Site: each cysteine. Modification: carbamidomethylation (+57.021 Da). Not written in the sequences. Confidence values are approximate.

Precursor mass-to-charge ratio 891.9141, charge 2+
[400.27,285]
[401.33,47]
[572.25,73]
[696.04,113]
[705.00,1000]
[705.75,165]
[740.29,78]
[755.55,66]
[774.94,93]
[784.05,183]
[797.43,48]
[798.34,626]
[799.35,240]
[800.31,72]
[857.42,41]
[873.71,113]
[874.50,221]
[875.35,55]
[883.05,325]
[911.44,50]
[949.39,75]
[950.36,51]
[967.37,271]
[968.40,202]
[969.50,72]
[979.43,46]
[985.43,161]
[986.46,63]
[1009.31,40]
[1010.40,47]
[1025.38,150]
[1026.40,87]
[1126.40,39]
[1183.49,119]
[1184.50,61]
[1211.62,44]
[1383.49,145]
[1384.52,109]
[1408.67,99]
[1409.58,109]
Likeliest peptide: SEGTPQGTGGLPEGDPQR
P(correct): 0.99
Molecular formula: C72H115N23O30
Explained intensity: 78%
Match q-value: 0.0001
Observed mass: 1781.814 Da
Ion assignments: y3+ 400.27, y3+ isotope 401.33, y14-H2O++ 696.04, y14++ 705.00, b8-H2O+ 740.29, y15++ 755.55, y16-H2O++ 774.94, y16++ 784.05, b9-H2O+ 797.43, y7+ 798.34, y7+ isotope 799.35, precursor-H2O++ 883.05, y8+ 911.44, b11-H2O+ 967.37, b11+ 985.43, b11+ isotope 986.46, y10+ 1025.38, y10+ isotope 1026.40, y11+ 1126.40, y12+ 1183.49, y12+ isotope 1184.50, b13+ 1211.62, b15+ 1383.49, b15+ isotope 1384.52, y14+ 1408.67, y14+ isotope 1409.58

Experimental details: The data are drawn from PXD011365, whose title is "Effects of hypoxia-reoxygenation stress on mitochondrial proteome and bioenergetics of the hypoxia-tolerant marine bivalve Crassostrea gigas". The sample analysed here came from Magallana gigas. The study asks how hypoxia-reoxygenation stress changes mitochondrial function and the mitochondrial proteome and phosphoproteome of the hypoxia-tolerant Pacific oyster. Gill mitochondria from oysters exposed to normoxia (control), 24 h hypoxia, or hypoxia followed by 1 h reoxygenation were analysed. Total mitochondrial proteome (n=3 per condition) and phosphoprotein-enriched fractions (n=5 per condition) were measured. Experimental condition: material: gill mitochondria; extract: phosphoprotein-enriched mitochondrial proteins. Protein cleavage by trypsin. Fragment masses are of low resolution, good to about 0.5 m/z.